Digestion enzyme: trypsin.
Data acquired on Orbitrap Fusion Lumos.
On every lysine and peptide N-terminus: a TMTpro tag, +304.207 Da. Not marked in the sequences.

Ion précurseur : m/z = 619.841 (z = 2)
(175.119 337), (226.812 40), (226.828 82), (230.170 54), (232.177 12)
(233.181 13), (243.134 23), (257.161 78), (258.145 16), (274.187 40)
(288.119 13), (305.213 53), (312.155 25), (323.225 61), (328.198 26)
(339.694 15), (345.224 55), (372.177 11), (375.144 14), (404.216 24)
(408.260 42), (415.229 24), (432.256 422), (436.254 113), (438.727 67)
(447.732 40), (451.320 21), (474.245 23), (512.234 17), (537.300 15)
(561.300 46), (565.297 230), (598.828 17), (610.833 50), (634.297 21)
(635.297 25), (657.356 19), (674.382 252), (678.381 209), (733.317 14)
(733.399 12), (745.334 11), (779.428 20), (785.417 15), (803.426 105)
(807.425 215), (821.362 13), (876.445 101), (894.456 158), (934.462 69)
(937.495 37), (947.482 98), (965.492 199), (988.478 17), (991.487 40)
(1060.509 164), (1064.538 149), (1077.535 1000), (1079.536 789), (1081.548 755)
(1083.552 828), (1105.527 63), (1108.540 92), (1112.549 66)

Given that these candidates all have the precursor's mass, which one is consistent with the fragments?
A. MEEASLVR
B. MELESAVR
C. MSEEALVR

B = MELESAVR.

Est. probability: 0.99
Peak annotations: 175.119 y(1), 257.161 y(2)-NH3, 258.145 internal SAV, 274.187 y(2), 288.119 internal ESA, 305.213 whole tag, 328.198 y(3)-NH3, 345.224 y(3), 372.177 internal ELE, 408.260 a(1), 415.229 y(4)-NH3, 432.256 y(4), 436.254 b(1), 537.300 a(2), 561.300 y(5), 565.297 b(2), 610.833 parent-H2O²⁺, 657.356 y(6)-NH3, 674.382 y(6), 678.381 b(3), 779.428 a(4), 785.417 y(7)-H2O, 803.426 y(7), 807.425 b(4), 876.445 b(5)-H2O, 894.456 b(5), 937.495 a(6), 947.482 b(6)-H2O, 965.492 b(6)